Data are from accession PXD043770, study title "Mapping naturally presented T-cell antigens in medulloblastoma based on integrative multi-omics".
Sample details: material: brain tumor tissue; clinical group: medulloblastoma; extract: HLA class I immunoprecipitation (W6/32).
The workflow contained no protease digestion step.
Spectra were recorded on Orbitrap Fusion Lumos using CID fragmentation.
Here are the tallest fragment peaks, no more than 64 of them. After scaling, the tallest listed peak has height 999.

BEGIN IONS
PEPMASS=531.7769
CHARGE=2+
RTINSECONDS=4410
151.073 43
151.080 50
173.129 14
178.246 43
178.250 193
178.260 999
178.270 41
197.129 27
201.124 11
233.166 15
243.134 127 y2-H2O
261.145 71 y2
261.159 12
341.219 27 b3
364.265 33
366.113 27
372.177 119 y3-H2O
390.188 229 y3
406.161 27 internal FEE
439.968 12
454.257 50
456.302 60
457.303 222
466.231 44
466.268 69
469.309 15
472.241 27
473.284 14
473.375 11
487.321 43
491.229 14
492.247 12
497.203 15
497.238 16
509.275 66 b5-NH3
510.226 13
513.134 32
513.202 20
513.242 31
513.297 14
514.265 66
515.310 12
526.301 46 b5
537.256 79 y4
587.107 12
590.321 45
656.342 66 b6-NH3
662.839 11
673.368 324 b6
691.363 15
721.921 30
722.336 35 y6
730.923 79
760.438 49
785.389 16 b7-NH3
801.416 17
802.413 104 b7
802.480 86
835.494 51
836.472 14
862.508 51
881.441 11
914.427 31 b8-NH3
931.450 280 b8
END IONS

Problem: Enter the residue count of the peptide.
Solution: Residues: 9.

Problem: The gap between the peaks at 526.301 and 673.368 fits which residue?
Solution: Gap: 147.067 | Match: phenylalanine (F) | Residue mass: 147.068

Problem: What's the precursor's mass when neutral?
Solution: Mass (neutral) 1061.539 Da, computed as (m/z − 1.00728) × 2.

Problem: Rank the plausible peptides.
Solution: LLNNAFEEL
Estimated confidence: firm, 99%
Not ruled out: none

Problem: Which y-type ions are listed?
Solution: y2, y3, y4 and y6.